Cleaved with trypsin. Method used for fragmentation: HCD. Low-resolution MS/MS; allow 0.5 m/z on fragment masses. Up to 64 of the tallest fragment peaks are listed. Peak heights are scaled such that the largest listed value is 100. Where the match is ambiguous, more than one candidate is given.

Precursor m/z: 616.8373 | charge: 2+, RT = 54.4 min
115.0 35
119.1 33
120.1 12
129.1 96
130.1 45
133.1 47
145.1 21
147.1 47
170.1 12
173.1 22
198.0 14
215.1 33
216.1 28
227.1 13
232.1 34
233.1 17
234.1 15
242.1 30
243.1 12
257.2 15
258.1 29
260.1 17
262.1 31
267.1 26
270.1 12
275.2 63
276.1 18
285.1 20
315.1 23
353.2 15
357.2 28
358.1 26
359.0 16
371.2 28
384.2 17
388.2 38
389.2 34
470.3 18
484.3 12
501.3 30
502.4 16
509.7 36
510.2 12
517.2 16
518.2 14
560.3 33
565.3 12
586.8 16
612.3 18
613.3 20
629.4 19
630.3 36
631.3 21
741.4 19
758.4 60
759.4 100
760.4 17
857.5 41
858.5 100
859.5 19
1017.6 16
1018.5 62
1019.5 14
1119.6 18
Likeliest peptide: (+43.01)-ATC(+57.02)VEQILKK (strong)
Formula: C52H93N15O17S | Calculated monoisotopic mass: 1231.6595 Da | Matched intensity: 37% | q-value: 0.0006 | Neutral mass: 1231.660 Da | Stretches of unproven order: none
Assigned peaks: 115.0 (b1) | 129.1 (y1-H2O) | 147.1 (y1) | 198.0 (b2-H2O) | 216.1 (b2) | 257.2 (y2-H2O) | 258.1 (y2-NH3) | 275.2 (y2) | 315.1 (y5++) | 388.2 (y3) | 484.3 (y4-NH3) | 501.3 (y4) | 509.7 (y8++) | 560.3 (y9++) | 612.3 (y5-NH3) | 629.4 (y5) | 741.4 (y6-NH3) | 758.4 (y6) | 857.5 (y7) | 1017.6 (y8)